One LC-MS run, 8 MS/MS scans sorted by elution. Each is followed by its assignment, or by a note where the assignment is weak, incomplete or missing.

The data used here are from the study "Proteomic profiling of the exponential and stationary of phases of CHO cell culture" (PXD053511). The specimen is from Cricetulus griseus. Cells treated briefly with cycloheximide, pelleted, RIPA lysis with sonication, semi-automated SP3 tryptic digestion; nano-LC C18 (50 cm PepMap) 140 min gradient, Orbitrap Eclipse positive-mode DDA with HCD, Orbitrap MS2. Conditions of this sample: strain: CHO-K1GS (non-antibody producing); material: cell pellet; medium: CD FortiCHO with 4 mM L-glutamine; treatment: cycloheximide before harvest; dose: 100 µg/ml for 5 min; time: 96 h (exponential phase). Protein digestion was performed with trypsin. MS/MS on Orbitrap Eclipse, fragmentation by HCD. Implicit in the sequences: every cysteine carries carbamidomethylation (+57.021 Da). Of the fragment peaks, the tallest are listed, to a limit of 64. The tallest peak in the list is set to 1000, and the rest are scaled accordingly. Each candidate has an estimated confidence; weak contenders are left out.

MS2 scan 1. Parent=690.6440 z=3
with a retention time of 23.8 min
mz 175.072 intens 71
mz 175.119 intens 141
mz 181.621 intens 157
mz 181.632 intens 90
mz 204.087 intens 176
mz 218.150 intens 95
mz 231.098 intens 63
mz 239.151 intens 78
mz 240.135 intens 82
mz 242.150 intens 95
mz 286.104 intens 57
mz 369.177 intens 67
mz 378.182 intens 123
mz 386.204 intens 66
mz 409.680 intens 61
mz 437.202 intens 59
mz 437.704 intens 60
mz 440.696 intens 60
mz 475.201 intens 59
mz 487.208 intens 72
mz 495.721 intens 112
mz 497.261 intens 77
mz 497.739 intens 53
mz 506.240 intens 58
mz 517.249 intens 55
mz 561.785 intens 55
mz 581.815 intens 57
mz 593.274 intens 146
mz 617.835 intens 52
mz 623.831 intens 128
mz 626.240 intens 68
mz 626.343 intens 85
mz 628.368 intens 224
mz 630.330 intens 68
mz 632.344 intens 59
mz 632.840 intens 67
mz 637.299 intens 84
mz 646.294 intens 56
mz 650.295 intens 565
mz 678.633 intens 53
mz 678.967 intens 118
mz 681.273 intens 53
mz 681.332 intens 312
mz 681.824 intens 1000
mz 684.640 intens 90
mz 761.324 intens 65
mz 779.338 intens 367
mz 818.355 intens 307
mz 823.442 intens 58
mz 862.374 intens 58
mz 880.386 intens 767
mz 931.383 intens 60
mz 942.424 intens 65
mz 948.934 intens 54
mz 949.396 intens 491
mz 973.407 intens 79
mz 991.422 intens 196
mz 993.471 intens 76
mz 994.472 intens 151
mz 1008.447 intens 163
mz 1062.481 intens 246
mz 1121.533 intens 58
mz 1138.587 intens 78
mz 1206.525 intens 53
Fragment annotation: y2 +AK (218.150), y3 +C (378.182), y4 +Q (506.240), y5 +S (593.274), y6 +G (650.295), y7 +E (779.338), y8 +T (880.386), y8^2 (440.696), y9 +Q (1008.447), y10 +L (1121.533), b2 +SS (175.072), b7 (818.355), b7^2 (409.680), b8 +M (949.396), b8^2 (475.201), b9 +L (1062.481), b11^2 +QT (646.294), y7-H2O (761.324), y8-H2O (862.374), y9-NH3 (991.422), y9-H2O^2 (495.721), b3-H2O (286.104), b8-H2O (931.383), b11-H2O^2 (637.299), precursor-H2O^3 (684.640), internal-TE (231.098), internal-LQ (242.150), internal-EKQ (386.204), internal-KQEM (517.249)
Rank 1: SSEEKQEMLQTEGSQCAK
Assignment confidence: 99%
Also possible: none in contention
PTMs: only the fixed ones
Share of listed intensity explained: 53%

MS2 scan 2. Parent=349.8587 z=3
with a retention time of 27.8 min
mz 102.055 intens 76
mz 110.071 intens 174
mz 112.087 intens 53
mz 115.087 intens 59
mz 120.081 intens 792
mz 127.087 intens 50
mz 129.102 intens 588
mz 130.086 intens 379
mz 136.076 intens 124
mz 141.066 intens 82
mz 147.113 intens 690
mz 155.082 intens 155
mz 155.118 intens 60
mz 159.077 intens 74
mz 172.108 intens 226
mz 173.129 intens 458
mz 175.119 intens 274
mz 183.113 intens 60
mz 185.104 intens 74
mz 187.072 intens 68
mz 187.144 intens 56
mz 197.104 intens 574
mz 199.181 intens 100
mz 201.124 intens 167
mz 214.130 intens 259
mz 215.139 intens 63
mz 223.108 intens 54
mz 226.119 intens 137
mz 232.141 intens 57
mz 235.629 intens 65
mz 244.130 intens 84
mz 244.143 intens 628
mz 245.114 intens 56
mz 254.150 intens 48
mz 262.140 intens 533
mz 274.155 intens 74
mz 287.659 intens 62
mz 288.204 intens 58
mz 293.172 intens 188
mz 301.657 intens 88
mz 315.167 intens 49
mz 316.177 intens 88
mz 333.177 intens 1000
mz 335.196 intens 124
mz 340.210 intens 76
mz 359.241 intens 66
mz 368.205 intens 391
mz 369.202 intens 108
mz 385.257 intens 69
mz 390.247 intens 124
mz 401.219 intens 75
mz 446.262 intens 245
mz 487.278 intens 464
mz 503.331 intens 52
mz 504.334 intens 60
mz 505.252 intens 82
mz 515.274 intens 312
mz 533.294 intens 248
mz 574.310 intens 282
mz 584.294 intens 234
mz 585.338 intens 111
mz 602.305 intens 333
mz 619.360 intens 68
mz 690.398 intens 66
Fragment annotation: y1 +K (147.113), y4 +DLA (446.262), y5 +S (533.294), b4 (515.274), b5 +S (602.305), b5^2 (301.657), y1-H2O (129.102), y1-NH3 (130.086), y2-NH3 (201.124), b5-H2O (584.294), a4 (487.278), a5 (574.310), R-NH3 immonium (112.087)
Rank 1: VQMRSDLAK
Assignment confidence: 25%
Also possible: VQMRSLDAK [5%]

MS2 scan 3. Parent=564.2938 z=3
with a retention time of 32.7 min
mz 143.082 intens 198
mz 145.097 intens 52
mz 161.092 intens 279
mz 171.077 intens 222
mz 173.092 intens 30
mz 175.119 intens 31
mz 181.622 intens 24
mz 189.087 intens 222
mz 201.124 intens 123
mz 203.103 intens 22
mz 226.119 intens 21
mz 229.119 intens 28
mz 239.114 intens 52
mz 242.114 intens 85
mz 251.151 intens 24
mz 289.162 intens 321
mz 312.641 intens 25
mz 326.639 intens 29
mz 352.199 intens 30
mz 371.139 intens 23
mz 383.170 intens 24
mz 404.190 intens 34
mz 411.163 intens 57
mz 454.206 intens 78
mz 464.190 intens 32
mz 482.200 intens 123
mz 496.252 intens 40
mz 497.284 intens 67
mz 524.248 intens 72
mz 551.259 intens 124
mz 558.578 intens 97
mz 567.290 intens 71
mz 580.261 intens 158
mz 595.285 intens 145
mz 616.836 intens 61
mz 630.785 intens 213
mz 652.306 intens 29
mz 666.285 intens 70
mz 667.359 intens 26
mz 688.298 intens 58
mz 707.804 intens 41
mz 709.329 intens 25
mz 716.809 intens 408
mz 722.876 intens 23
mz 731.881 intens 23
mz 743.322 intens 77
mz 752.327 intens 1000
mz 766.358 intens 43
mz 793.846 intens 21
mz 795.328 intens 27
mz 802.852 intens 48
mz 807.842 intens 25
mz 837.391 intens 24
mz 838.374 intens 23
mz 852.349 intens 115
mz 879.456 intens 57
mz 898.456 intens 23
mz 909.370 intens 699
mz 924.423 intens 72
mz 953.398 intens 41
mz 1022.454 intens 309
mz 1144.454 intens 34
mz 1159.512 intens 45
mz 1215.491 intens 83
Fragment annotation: y9 (879.456), y12^2 +PQK (616.836), y13^2 +T (667.359), y14^2 +E (731.881), b2 +DI (229.119), y14-H2O^2 (722.876), a2 (201.124)
Rank 1: DIETPQKPGPPASPEK
Assignment confidence: 90%
Also possible: none in contention
PTMs: none
Share of listed intensity explained: 5%

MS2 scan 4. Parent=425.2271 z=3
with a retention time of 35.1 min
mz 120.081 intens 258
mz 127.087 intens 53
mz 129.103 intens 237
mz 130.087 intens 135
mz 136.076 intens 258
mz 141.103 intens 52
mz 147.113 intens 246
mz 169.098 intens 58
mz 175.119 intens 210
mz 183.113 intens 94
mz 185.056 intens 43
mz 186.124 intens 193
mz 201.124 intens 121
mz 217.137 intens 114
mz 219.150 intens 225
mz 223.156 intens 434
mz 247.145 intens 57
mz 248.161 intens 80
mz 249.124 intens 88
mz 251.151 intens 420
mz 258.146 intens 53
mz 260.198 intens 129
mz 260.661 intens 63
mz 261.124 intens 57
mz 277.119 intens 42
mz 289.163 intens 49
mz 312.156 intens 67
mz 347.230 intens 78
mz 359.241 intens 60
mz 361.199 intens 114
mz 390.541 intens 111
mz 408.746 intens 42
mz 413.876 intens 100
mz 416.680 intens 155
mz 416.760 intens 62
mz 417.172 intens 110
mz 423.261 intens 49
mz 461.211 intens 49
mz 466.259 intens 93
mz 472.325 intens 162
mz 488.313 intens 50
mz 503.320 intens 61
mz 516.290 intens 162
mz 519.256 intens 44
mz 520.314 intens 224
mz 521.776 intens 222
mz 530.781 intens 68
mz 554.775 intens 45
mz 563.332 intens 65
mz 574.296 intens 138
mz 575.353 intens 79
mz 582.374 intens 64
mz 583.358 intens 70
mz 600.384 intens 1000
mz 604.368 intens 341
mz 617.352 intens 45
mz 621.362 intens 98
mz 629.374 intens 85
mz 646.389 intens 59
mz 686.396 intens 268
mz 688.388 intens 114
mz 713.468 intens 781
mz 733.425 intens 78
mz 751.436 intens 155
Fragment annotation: y1 +K (147.113), y2 +I (260.198), y4 +EV (488.313), y5 +E (617.352), y6 +A (688.388), y7^2 +K (408.746), y8^2 +D (466.259), y9^2 +E (530.781), y1-H2O (129.103), y1-NH3 (130.087), y9-H2O^2 (521.776), a2 (186.124)
Rank 1: NVEDKAEEVIK
Assignment confidence: 90%
Also possible: none in contention
PTMs: none
Share of listed intensity explained: 17%
Looks chimeric with: VFTGVVTK [z=2] - b2 (247.145), y2 (248.161), y3 (347.230), y5 (503.320), y6 (604.368), y7 (751.436)

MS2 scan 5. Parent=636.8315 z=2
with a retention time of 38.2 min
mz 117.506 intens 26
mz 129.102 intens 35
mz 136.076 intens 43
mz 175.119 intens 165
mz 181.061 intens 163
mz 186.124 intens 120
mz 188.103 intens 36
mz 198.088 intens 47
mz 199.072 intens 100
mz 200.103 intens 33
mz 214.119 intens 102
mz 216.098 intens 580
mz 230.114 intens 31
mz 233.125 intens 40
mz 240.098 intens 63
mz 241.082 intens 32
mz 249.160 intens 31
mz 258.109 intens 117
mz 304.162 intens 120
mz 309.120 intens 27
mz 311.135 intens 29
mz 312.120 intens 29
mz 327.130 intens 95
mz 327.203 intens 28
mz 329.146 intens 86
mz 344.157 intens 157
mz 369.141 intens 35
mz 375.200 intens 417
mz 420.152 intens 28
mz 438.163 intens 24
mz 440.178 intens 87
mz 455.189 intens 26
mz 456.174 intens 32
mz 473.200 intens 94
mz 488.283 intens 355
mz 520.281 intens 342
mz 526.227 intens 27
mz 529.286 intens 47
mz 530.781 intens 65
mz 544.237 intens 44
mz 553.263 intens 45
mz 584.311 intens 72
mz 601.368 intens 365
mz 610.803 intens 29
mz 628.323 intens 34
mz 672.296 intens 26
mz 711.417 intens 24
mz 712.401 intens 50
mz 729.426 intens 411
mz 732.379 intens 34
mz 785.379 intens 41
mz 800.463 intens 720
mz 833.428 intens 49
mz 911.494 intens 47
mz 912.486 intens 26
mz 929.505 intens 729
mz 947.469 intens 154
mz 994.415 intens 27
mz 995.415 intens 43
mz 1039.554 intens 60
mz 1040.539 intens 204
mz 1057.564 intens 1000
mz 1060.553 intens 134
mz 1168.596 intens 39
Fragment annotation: y1 +R (175.119), y2 +E (304.162), y3 +A (375.200), y4 +L (488.283), y5 +L (601.368), y6 +Q (729.426), y7 +A (800.463), y8 +E (929.505), y9 +Q (1057.564), y9^2 (529.286), b2 +SQ (216.098), b3 +Q (344.157), b4 +E (473.200), b5 +A (544.237), b6 +Q (672.296), b7 +L (785.379), y6-H2O (711.417), y6-NH3 (712.401), y8-H2O (911.494), y8-NH3 (912.486), y9-H2O (1039.554), y9-NH3 (1040.539), y9-H2O^2 (520.281), y10-NH3 (1168.596), y10-H2O^2 (584.311), b2-H2O (198.088), b2-NH3 (199.072), b3-NH3 (327.130), b4-H2O (455.189), b4-NH3 (456.174), b5-H2O (526.227), a2 (188.103), precursor-NH3^2 (628.323), internal-AQ (200.103), internal-QE-CO (230.114), internal-QE-H2O (240.098), internal-QE (258.109), internal-QEA-H2O (311.135), internal-QEA (329.146)
Rank 1: SQQEAQLLAER
Assignment confidence: 99%
Also possible: none in contention
PTMs: none
Share of listed intensity explained: 83%

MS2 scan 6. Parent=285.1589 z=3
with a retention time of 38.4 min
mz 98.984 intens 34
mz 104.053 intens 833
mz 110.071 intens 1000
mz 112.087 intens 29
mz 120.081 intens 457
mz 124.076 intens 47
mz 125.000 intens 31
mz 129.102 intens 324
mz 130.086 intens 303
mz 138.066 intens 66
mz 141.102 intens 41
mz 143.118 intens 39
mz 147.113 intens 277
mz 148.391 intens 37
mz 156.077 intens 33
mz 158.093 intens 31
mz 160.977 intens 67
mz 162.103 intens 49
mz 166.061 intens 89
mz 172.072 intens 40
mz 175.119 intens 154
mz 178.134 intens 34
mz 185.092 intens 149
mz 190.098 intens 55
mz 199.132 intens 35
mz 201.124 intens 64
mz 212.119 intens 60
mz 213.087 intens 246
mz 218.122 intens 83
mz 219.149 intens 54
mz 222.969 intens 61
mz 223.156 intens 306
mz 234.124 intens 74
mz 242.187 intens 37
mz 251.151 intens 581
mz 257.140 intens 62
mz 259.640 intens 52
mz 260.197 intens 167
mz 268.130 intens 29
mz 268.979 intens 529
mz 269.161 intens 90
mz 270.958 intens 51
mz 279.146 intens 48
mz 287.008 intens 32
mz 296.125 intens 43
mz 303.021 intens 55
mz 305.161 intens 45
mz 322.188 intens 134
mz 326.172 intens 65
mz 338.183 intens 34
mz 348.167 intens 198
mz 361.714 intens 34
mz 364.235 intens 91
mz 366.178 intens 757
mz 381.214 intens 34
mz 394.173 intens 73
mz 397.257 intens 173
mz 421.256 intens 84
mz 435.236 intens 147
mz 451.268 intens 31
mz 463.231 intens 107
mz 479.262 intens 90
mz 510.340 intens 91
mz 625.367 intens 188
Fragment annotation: y1 +K (147.113), y2 +L (260.197), y3 +H (397.257), y3^2 (199.132), y4 +L (510.340), y5 +D (625.367), y6^2 +P (361.714), y1-H2O (129.102), y1-NH3 (130.086), y2-H2O (242.187), internal-PDL (326.172), internal-LHL (364.235), internal-DLH (366.178), internal-PDLH (463.231), internal-DLHL (479.262), M immonium (104.053), H immonium (110.071)
Rank 1: MPDLHLK
Assignment confidence: 99%
Also possible: none in contention
PTMs: none
Share of listed intensity explained: 49%

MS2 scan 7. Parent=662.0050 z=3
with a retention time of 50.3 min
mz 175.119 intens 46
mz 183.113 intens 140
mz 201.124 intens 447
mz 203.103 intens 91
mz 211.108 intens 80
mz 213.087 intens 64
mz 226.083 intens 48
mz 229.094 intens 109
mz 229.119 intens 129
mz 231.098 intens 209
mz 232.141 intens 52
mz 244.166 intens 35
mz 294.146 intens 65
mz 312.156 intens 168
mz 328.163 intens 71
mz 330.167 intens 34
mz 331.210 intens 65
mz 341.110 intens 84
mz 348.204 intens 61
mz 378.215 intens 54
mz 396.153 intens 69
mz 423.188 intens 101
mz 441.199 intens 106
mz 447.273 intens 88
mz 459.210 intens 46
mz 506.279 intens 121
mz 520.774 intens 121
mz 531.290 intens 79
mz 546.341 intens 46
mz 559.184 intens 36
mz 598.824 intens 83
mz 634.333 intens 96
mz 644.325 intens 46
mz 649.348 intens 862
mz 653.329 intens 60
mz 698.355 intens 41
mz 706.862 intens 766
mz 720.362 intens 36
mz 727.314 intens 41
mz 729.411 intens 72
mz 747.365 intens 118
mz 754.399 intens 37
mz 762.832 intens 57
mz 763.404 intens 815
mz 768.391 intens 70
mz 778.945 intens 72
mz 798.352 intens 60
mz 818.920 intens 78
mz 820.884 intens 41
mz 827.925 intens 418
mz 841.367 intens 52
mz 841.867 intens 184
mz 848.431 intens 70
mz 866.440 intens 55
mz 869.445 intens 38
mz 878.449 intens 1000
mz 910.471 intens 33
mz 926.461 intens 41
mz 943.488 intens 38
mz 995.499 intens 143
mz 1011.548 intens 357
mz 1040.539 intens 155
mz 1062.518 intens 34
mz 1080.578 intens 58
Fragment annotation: y1 +R (175.119), y2 +G (232.141), y3 +V (331.210), y5 +AE (531.290), y7 +SE (747.365), y9 +PV (943.488), y10 +P (1040.539), y10^2 (520.774), y11^2 +R (598.824), y12^2 +T (649.348), y13^2 +D (706.862), y14^2 +L (763.404), y15^2 +E (827.925), y16^2 +T (878.449), b2 +EV (229.119), b3 +T (330.167), b4 +E (459.210), y13-NH3^2 (698.355), y14-H2O^2 (754.399), y15-H2O^2 (818.920), y16-H2O^2 (869.445), b2-H2O (211.108), b3-H2O (312.156), b4-H2O (441.199), b8-H2O (926.461), a2 (201.124), internal-TE-CO (203.103), internal-TE-H2O (213.087), internal-TE (231.098)
Rank 1: EVTELDTRPPVSEAEVGR
Assignment confidence: 99%
Also possible: none in contention
PTMs: none
Share of listed intensity explained: 69%

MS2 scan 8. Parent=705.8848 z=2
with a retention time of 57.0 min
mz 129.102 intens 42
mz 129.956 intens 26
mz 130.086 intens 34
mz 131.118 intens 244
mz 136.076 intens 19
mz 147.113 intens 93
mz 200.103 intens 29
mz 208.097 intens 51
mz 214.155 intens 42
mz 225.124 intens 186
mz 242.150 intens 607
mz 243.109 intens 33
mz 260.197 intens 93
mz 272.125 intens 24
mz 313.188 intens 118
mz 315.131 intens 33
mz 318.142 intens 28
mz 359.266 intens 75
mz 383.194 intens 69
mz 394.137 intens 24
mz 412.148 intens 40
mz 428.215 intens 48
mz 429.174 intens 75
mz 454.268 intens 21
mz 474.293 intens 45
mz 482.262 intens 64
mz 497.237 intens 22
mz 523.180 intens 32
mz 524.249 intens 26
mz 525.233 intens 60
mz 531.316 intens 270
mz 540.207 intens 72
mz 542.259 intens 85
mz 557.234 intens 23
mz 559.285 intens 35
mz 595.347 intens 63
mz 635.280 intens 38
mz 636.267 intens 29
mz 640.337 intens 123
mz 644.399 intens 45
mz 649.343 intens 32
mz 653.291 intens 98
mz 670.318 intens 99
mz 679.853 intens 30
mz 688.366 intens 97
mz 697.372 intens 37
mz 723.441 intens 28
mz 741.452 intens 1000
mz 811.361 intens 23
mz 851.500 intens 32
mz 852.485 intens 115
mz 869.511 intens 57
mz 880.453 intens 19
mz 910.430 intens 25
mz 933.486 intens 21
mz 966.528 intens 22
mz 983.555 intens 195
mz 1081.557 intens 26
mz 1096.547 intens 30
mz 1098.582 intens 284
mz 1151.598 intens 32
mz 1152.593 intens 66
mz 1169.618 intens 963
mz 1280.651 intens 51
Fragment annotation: y1 +K (147.113), y2 +L (260.197), y3 +V (359.266), y4 +D (474.293), y5 +G (531.316), y6 +I (644.399), y7 +P (741.452), y8 +Q (869.511), y9 +N (983.555), y10 +D (1098.582), y11 +A (1169.618), y12^2 +Q (649.343), b2 +LQ (242.150), b3 +A (313.188), b4 +D (428.215), b5 +N (542.259), b6 +Q (670.318), b8 +PI (880.453), y1-H2O (129.102), y1-NH3 (130.086), y7-H2O (723.441), y8-H2O (851.500), y8-NH3 (852.485), y9-NH3 (966.528), y10-NH3 (1081.557), y11-H2O (1151.598), y11-NH3 (1152.593), y12-NH3 (1280.651), y12-H2O^2 (640.337), b2-NH3 (225.124), b5-H2O (524.249), b5-NH3 (525.233), b6-NH3 (653.291), a2 (214.155), precursor-NH3^2 (697.372), internal-QA (200.103), internal-NQ (243.109), internal-GDV (272.125), internal-QAD (315.131), internal-PIGD (383.194), internal-QADN (429.174), internal-PIGDV (482.262), internal-PIGDVL (595.347)
Rank 1: LQADNQPIGDVLK
Assignment confidence: 99%
Also possible: none in contention
PTMs: none
Share of listed intensity explained: 86%